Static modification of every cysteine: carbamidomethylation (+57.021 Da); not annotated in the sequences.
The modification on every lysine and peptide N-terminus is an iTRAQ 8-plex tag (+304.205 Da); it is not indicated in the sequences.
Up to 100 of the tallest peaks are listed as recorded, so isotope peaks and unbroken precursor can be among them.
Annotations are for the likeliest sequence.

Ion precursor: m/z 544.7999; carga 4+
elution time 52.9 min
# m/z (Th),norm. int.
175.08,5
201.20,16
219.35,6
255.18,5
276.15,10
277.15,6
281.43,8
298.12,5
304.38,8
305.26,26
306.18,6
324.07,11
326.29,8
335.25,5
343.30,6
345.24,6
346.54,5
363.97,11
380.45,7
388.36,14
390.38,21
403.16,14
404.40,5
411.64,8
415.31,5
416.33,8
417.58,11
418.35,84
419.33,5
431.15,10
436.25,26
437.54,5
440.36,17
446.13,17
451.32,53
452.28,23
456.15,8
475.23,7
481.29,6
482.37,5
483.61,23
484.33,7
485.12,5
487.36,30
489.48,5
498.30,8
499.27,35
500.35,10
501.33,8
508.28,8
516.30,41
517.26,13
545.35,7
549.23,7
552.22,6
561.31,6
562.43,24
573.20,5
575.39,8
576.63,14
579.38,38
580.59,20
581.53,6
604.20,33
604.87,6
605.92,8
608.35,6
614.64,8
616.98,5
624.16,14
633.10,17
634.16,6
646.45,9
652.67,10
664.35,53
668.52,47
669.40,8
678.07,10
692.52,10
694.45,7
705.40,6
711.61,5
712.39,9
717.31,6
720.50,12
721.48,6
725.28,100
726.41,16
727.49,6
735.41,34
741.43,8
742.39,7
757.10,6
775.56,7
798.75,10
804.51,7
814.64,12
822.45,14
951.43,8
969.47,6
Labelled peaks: y1 (175.08); y2 (335.25); y3 (436.25); y4 (549.23); y5 (664.35); y6 (735.41); y8 (969.47); b1 (418.35); b3 (646.45); b4 (775.56); b6^2+ (678.07); b9^2+ (814.64); a1 (390.38); y7 or y11^2+ (822.45); b1 M+1 (419.33)
Possible peptides:
  IDIEKFSADLTCR (almost certain)
Chemical formula: C81[13C]14H158N24[15N]2O29S; Theoretical neutral mass: 2175.1819 Da; Mass error: -5.2 ppm; Measured neutral mass: 2175.170 Da; Order not shown by the fragments: D2-I3

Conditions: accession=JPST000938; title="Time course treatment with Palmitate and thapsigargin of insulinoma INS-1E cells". The sample is from Rattus rattus. Sample details: material: INS-1E insulinoma cells; strain: INS-1E. Cleavage enzyme: trypsin. These are CID spectra acquired on LTQ Orbitrap Velos. Low-resolution MS/MS; allow 0.5 m/z on fragment masses.